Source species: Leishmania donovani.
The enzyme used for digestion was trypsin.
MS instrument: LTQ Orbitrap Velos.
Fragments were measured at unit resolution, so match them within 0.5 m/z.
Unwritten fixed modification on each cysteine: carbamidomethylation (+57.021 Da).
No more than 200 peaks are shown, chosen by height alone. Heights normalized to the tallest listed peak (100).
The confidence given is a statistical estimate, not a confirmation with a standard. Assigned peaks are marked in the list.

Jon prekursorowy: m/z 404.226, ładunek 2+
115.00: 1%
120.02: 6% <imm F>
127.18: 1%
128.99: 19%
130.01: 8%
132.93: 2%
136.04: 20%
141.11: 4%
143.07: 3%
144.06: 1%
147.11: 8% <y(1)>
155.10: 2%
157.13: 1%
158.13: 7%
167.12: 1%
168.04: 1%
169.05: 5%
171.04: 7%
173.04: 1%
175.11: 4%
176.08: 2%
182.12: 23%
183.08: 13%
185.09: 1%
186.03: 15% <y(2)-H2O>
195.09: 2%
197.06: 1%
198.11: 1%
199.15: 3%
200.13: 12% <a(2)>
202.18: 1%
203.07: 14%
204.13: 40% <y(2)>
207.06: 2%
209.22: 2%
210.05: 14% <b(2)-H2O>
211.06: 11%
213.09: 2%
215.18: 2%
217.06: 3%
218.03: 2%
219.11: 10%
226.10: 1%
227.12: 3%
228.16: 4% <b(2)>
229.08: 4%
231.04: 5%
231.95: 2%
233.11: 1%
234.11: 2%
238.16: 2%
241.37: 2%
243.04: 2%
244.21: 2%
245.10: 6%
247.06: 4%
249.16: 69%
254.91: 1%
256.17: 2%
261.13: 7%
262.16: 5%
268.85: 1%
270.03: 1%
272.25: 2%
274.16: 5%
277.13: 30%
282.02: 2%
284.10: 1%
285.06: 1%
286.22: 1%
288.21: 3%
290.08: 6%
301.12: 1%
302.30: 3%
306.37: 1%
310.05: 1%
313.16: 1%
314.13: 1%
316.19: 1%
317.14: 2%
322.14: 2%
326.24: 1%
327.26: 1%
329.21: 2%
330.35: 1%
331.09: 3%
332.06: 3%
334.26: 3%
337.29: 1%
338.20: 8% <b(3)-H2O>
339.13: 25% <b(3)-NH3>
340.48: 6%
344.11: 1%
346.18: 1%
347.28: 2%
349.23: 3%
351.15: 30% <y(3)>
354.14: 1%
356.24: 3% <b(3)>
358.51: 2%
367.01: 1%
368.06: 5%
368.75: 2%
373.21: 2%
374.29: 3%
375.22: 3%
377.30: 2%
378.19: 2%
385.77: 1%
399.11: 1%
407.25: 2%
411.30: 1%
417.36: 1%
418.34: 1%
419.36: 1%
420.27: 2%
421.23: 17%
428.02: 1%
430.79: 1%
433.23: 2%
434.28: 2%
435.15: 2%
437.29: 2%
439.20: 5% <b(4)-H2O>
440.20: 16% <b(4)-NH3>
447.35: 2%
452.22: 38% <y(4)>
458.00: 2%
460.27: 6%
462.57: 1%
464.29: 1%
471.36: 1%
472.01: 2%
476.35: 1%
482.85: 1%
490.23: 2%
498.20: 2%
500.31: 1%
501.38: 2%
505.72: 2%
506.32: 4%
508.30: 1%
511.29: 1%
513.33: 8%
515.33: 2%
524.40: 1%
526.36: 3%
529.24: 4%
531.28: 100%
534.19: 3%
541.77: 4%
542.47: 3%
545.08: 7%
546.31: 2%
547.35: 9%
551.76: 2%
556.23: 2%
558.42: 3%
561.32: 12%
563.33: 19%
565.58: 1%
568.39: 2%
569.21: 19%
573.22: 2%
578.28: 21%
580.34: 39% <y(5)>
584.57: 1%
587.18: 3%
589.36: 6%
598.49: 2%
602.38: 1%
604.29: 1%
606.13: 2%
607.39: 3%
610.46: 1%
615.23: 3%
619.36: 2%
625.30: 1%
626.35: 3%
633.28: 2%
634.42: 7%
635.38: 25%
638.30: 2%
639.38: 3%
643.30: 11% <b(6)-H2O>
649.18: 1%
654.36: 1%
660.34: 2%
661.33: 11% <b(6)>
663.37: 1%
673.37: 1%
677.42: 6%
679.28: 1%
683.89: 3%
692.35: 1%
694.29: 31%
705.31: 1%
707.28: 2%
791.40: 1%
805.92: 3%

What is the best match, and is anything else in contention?
QVQTFGK, probability 99%

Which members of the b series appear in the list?
b2, b3 and b6.

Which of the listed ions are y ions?
y1, y2, y3, y4 and y5.

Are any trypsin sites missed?
Zero.